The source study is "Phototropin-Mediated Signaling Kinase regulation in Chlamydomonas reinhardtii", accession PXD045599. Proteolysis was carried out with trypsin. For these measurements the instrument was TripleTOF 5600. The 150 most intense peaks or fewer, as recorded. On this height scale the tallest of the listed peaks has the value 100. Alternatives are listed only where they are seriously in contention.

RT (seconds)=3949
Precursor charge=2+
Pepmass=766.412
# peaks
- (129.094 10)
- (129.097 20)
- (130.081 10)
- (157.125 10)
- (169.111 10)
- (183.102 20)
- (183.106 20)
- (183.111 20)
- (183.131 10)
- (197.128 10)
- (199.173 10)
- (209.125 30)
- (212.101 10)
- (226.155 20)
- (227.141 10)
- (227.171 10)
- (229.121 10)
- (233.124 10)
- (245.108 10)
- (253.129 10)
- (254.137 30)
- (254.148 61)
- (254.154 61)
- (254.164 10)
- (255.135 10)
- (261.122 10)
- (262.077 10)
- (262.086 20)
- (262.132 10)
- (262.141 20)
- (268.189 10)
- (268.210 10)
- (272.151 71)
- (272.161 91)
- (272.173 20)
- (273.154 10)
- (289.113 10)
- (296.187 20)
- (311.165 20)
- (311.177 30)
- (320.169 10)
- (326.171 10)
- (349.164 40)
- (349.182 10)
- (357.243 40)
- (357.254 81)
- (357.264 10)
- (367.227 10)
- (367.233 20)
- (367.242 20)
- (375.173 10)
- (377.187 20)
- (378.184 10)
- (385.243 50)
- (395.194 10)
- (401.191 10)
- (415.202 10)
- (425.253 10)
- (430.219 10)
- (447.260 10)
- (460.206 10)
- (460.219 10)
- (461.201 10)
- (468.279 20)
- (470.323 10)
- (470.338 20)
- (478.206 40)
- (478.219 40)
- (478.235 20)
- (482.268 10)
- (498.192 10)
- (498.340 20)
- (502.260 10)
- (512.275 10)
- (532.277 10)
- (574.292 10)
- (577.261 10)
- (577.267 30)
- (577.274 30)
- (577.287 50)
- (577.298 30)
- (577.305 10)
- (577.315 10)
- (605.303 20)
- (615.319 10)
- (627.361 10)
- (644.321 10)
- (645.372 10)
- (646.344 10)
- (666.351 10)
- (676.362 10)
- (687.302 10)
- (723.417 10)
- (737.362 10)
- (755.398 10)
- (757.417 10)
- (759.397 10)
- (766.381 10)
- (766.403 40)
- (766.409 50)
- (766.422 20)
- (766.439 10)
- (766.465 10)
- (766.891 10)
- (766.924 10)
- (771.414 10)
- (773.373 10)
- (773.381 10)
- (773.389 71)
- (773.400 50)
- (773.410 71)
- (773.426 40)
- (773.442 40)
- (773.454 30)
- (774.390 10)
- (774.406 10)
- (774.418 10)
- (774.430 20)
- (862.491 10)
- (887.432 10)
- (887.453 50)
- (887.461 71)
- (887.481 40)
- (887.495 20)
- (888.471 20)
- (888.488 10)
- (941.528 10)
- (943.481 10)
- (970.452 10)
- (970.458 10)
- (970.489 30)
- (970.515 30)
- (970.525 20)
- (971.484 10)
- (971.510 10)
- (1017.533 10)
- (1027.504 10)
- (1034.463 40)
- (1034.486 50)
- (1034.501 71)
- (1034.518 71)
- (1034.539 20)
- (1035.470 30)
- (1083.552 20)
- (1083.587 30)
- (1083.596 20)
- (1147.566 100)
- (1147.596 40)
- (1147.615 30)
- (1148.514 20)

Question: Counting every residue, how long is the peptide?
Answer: The peptide has 14 residues.

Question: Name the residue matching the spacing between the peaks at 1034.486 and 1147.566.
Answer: The gap is 113.080, which matches leucine or isoleucine (L/I), residue mass 113.084.

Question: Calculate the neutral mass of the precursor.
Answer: 1530.809 Da = 2 × (m/z − 1.00728).

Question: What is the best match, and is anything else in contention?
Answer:
  LSALIM[Oxidation]NPVVESDK [firm, 99%]

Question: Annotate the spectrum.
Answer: 183.111: b2-H2O; 254.148: b3-H2O; 262.141: y2; 272.161: b3; 357.254: a4; 367.233: b4-H2O; 375.173: internal IM[Oxidation]N; 385.243: b4; 460.206: y4-H2O; 470.338: a5; 478.219: y4; 498.340: b5; 512.275: internal PVVES; 574.292: y10(2+); 577.287: y5; 627.361: b6-H2O; 645.372: b6; 666.351: y12(2+); 676.362: y6; 755.398: y7-H2O; 757.417: precursor-H2O(2+); 759.397: b7; 766.409: precursor(2+); 773.400: y7; 887.453: y8; 970.489: y9-CH4SO; 971.484: y9-CH4SO isotope; 1034.486: y9; 1147.566: y10

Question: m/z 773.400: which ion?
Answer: m/z 773.400, ion y7, the last 7 residues (PVVESDK), charge 1+.

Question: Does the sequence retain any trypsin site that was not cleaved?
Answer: No, none.